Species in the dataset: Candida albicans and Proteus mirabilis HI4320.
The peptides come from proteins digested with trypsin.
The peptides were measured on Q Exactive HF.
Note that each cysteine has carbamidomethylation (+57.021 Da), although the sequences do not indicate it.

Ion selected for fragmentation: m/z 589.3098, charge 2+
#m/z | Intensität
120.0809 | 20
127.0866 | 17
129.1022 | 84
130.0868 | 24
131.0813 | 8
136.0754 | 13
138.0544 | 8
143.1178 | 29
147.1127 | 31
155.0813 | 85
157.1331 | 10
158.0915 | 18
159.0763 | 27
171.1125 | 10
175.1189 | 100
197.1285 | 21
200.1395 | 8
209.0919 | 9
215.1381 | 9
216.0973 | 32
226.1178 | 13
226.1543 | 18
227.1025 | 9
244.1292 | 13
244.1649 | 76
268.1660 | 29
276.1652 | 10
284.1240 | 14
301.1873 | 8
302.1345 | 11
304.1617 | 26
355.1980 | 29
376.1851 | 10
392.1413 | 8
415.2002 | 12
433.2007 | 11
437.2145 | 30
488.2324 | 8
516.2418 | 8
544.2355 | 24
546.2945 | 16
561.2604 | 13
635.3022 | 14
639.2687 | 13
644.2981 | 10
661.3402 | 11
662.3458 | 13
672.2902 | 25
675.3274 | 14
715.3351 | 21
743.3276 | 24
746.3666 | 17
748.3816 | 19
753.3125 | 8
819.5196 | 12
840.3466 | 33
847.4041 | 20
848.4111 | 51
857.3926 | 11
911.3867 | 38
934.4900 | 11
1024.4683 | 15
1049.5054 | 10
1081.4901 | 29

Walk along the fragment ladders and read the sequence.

The precursor at m/z 589.3098 with charge 2+ has a neutral mass of 1176.605 Da.

y series from the C-terminal end, starting value H2O + H+ (19.018):
y1 147.1127: +128.0949 = K
y2 244.1649: +97.0522 = P
y4 488.2324: +244.0675 = maybe D + E; order not shown
y5 635.3022: +147.0698 = F
y6 748.3816: +113.0794 = L/I
y8 934.4900: +186.1084 = maybe S + V; order not shown
y9 1049.5054: +115.0154 = D
Last y ion to whole peptide (MH+): 128.11 = K

Putting the steps together: KD<186.1084>LF<244.0675>PK. This is not a full sequence. L stands for leucine or isoleucine, which have the same mass.

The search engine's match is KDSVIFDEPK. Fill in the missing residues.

SV weighs 186.100, for the gap of 186.1084.
DE weighs 244.070, for the gap of 244.0675.
Whole peptide: calculated 1176.603 Da, measured 1176.605.

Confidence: firm
Identified fragments: y1 at 147.1127, y2 at 244.1649, y4 at 488.2324, y5 at 635.3022, y6 at 748.3816, y8 at 934.4900, y9 at 1049.5054, b2 at 244.1292, y1-H2O at 129.1022, y1-NH3 at 130.0868, y2-H2O at 226.1543, y3-H2O at 355.1980, b2-H2O at 226.1178, b2-NH3 at 227.1025, internal DSV-H2O at 284.1240, internal DSV at 302.1345, internal IFD at 376.1851, internal FDE at 392.1413, F immonium at 120.0809